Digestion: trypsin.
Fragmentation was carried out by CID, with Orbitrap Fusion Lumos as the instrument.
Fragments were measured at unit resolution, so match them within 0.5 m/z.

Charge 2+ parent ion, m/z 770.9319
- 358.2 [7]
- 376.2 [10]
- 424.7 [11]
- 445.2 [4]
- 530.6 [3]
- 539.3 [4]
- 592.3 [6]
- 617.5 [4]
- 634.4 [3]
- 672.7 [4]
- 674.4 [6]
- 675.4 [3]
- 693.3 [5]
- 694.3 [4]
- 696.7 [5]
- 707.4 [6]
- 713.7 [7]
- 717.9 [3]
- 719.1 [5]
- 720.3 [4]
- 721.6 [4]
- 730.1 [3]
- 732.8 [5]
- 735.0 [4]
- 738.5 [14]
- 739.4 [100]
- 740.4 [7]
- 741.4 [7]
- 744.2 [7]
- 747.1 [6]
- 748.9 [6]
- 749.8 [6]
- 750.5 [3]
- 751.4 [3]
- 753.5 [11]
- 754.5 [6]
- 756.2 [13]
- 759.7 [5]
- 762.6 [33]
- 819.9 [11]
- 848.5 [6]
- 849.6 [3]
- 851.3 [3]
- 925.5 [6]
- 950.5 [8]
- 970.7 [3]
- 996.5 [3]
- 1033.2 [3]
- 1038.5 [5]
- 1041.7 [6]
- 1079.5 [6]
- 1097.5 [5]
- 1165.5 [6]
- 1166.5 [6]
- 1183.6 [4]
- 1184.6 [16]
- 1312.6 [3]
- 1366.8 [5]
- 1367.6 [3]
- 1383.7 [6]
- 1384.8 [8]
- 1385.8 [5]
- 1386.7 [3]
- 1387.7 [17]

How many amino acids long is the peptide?
Residues: 9.

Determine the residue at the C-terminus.
The residue is lysine (K).

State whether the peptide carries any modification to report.
Yes; a TMT 6/10/11-plex tag on the N-terminus, carbamidomethylation on C5 and a TMT 6/10/11-plex tag on K9.

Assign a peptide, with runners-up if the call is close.
[TMT6plex]-QSFTC[Carbamidomethyl]ALQK[TMT6plex]
Confidence: 98%

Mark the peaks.
376.2 = y1 +K[TMT6plex], 617.5 = y3 +LQ, 848.5 = y5 +C[Carbamidomethyl]A, 424.7 = y5++, 1183.6 = y8 +SFT, 445.2 = b2 +[TMT6plex]-QS, 592.3 = b3 +F, 693.3 = b4 +T, 1079.5 = y7-NH3, 1166.5 = y8-NH3, 849.6 = y5 M+1

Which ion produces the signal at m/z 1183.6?
Peak at m/z 1183.6, assigned y8: the last 8 residues (SFTCALQK), charge 1+.

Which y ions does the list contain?
y1, y3, y5 and y8.